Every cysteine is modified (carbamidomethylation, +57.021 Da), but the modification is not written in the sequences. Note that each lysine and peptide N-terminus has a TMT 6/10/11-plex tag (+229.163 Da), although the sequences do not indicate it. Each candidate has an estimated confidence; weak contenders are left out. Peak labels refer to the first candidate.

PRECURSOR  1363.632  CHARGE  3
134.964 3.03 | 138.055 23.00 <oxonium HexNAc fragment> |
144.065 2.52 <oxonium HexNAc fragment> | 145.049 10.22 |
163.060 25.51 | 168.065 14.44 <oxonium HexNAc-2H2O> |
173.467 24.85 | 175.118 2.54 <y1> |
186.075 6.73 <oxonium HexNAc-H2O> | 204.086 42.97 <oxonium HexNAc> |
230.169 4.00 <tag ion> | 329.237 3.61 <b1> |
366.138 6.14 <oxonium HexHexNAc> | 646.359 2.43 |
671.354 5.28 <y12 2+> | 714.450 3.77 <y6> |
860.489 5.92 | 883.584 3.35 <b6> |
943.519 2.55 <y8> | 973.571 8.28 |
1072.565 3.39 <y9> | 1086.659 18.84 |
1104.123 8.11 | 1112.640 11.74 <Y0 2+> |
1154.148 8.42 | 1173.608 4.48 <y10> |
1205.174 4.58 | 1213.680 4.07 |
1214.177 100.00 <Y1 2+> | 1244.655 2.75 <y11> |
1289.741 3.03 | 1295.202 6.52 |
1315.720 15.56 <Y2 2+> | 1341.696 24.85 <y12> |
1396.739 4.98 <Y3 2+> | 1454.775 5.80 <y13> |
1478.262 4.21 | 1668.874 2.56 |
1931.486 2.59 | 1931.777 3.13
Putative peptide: VNITILPATENDVVEIVR, glycosylated (about 1865 Da of glycan, composition uncertain) - 0.90
Observed mass: 4087.874 Da

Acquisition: Sample from Thermochaetoides thermophila. Experimental condition: strain: CGMCC 3.17990; material: mycelium; medium: CCM medium; time: 3 days growth; temperature: 30, 50 and 55 °C mixed in one TMT set; fraction: 1. Peptides were produced with trypsin as the protease. Mass spectrometer: Q Exactive Plus. Fragmentation method: HCD.